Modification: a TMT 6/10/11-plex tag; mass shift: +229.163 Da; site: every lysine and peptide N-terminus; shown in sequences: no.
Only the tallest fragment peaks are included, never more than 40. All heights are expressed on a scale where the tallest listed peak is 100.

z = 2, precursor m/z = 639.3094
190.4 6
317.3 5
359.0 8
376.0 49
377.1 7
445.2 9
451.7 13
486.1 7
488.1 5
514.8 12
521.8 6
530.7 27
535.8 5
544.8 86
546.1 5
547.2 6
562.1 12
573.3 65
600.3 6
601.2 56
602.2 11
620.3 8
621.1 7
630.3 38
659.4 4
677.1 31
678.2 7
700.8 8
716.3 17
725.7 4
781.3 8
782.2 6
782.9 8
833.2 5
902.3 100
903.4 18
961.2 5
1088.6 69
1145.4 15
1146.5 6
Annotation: y3 = 376.0; y4 = 562.1; y5 = 677.1; y7 = 833.2; y8 = 961.2; b1 = 317.3; b2 = 445.2; b4 = 601.2; b5 = 716.3; b6 = 902.3; b7 = 1088.6; b8 = 1145.4; y3-NH3 = 359.0; p-H2O(2+) = 630.3; y3 M+1 = 377.1; b4 M+1 = 602.2; y5 M+1 = 678.2; b6 M+1 = 903.4; b8 M+1 = 1146.5
ID: SQGVDWWGN 99%
Modifications: only the fixed ones; Error: +0.2 ppm; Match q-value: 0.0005; Peptide ends: one end was not made by the enzyme; Order taken from the database: G3-V4

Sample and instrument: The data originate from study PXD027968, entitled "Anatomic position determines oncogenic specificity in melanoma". Species sampled: Homo sapiens. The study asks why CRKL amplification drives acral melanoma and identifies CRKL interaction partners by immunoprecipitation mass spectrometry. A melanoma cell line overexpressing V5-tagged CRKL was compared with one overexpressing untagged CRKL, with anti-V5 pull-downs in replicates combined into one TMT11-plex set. Sample details: strain: WM3918; material: melanoma cells; genotype: CRKL overexpression; extract: anti-V5 immunoprecipitation; multiplexed groups: V5-tagged CRKL bait (6 replicates) and untagged CRKL control (5 replicates). Cleaved with trypsin. For these measurements the instrument was Orbitrap Fusion Lumos and fragmentation was done by CID. Fragment masses are of low resolution, good to about 0.5 m/z.